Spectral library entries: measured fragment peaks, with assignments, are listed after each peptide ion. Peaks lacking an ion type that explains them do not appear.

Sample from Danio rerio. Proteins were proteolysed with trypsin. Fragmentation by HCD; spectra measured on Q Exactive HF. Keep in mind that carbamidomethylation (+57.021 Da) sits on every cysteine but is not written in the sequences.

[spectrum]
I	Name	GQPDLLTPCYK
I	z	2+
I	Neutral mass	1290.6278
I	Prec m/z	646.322
#m/e, height, assignment
1106.5592, 0.73, y9
1009.5052, 0.29, y8
894.4760, 0.40, y7
781.3904, 0.43, y6
668.3083, 0.62, y5
567.2610, 1.00, y4
553.7833, 0.47, y9²⁺
186.0873, 0.47, b2
169.0609, 0.35, b2-NH3
147.1131, 0.24, y1
136.0760, 0.27, imm(Y)
130.0869, 0.18, y1-NH3
129.1028, 0.31, y1-H2O
Est. probability: 99%